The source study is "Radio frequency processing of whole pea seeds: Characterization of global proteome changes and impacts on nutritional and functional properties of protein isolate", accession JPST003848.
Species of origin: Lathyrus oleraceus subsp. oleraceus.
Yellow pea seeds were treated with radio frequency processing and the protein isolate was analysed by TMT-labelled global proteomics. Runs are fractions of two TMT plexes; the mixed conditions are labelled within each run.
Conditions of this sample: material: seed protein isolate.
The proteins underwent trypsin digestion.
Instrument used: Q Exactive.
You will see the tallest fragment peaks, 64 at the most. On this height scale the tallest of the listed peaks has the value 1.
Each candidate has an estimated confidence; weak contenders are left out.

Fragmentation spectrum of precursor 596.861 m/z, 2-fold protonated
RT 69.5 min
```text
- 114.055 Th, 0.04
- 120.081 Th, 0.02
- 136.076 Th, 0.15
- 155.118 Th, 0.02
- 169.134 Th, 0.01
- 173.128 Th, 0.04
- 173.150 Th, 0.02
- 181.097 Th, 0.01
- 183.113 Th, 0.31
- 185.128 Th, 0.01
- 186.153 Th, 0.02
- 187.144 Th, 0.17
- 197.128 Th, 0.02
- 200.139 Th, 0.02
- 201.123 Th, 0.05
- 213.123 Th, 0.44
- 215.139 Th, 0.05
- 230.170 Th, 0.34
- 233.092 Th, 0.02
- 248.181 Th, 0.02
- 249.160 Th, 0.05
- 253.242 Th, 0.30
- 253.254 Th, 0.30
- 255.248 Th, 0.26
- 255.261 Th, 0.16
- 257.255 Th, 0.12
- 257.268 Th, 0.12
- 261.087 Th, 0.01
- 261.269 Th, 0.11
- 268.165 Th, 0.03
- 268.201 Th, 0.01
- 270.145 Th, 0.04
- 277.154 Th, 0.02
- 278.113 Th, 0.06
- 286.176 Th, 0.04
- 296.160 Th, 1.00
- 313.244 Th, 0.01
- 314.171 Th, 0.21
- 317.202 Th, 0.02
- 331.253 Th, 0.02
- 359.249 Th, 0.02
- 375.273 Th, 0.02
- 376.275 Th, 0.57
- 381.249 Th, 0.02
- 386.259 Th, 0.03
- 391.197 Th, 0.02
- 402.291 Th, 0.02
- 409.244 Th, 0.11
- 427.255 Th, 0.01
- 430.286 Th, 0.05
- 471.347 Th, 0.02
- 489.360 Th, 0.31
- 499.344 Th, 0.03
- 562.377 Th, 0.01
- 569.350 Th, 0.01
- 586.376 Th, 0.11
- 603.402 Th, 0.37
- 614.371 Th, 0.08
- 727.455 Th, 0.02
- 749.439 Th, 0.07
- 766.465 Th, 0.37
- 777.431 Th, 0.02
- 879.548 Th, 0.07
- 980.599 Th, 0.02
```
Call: [Acetyl]-AVTLYNLK[TMT6plex]
Assignment confidence: 0.99
Modified residues: acetylation on the N-terminus and a TMT 6/10/11-plex tag on K8
Formula: C53[13C]4H94N11[15N]O15
Monoisotopic mass: 1191.7066 Da
Backbone bonds with an ion: 7 of 7
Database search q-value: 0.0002
Protein: Translation elongation factor EF1B beta/delta subunit guanine nucleotide exchange domain-containing protein (KIW84_040318, A0A9D4X5T2)
Position in protein: 2-9
Protein's organism: Pisum sativum
Order not shown by the fragments: none
Peak labels: 296.160 is b3-H2O; 376.275 is y1; 213.123 is b2; 603.402 is y3; 766.465 is y4; 230.170 is cleaved tag; 183.113 is internal-VT-H2O; 489.360 is y2; 314.171 is b3; 187.144 is internal-TL-CO; 136.076 is immonium Y; 586.376 is y3-NH3; 409.244 is b4-H2O; 749.439 is y4-NH3; 879.548 is y5; 278.113 is internal-YN; 215.139 is internal-TL; 201.123 is internal-VT; 249.160 is internal-LY-CO; 286.176 is a3; 173.128 is internal-VT-CO; 114.055 is b1; 980.599 is y6; 391.197 is internal-LYN; 277.154 is internal-LY; 471.347 is y2-H2O; 197.128 is internal-TL-H2O; 359.249 is y1-NH3; 185.128 is a2; 427.255 is b4